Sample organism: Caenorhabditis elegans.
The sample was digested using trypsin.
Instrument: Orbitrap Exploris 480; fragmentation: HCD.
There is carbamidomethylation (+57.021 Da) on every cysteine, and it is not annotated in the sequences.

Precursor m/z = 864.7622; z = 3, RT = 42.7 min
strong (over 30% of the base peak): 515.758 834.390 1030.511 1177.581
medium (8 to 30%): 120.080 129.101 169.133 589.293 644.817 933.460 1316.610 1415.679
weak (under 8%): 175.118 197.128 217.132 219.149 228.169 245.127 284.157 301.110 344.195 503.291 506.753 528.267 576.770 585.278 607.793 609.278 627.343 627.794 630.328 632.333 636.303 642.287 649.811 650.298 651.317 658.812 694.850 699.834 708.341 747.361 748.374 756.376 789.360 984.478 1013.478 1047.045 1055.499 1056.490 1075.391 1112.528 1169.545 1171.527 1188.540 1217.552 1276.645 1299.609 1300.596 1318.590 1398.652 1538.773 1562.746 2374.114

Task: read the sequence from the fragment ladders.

The precursor at m/z 864.7622 with charge 3+ has a neutral mass of 2591.265 Da.

From a start of water plus a proton (19.018), the y ions read from the C-terminal end:
y1 175.118: +156.100 = R
y? 503.291: +328.173 = a stretch of undetermined residues
y? 632.333: +129.042 = E
y? 747.361: +115.028 = D
y? 834.390: +87.029 = S
y? 933.460: +99.070 = V
y? 1030.511: +97.051 = P
y? 1177.581: +147.070 = F
y? 1276.645: +99.064 = V
Mass difference, last y ion to MH+: 1315.63 = a stretch of undetermined residues

b ladder as read from the N-terminus, with a proton (1.007) as the base:
b2 228.169: +227.162 = a gap, perhaps K + V
b? 528.267: +300.098 = a stretch of undetermined residues
b? 627.343: +99.076 = V
b? 756.376: +129.033 = E
b? 984.478: +228.102 = a gap, perhaps D + L/I, or E + V, or M + P, or N + N
b? 1055.499: +71.021 = A
b? 1112.528: +57.029 = G
b? 1169.545: +57.017 = G
b? 1316.610: +147.065 = F
b? 1415.679: +99.069 = V
b? 1562.746: +147.067 = F

That gives <gap 227.162><gap 300.098>VE<gap 228.102>AGGFVFPVSDE<gap 328.173>R; these steps do not settle the rest.

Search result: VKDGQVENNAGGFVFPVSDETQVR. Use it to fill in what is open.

VK accounts for the 227.162 gap (calc. 227.163).
DGQ accounts for the 300.098 gap (calc. 300.107).
NN accounts for the 228.102 gap (calc. 228.086).
TQV accounts for the 328.173 gap (calc. 328.175).
Total: 2591.262 Da calculated, 2591.265 Da from the precursor.

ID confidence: 0.98
Fragment ions:
m/z 175.118: y(1)
m/z 503.291: y(4)
m/z 632.333: y(5)
m/z 747.361: y(6)
m/z 834.390: y(7)
m/z 933.460: y(8)
m/z 1030.511: y(9)
m/z 515.758: y(9)(2+)
m/z 1177.581: y(10)
m/z 589.293: y(10)(2+)
m/z 1276.645: y(11)
m/z 228.169: b(2)
m/z 528.267: b(5)
m/z 627.343: b(6)
m/z 756.376: b(7)
m/z 984.478: b(9)
m/z 1055.499: b(10)
m/z 1112.528: b(11)
m/z 1169.545: b(12)
m/z 585.278: b(12)(2+)
m/z 1316.610: b(13)
m/z 658.812: b(13)(2+)
m/z 1415.679: b(14)
m/z 708.341: b(14)(2+)
m/z 1562.746: b(15)
m/z 1013.478: y(9)-NH3
m/z 506.753: y(9)-H2O(2+)
m/z 576.770: b(12)-NH3(2+)
m/z 649.811: b(13)-H2O(2+)
m/z 650.298: b(13)-NH3(2+)
m/z 1398.652: b(14)-NH3
m/z 699.834: b(14)-NH3(2+)
m/z 169.133: internal-PV-CO
m/z 197.128: internal-PV
m/z 217.132: internal-FP-CO
m/z 245.127: internal-FP
m/z 284.157: internal-PVS
m/z 301.110: internal-DGQ
m/z 344.195: internal-VFP
m/z 120.080: immonium F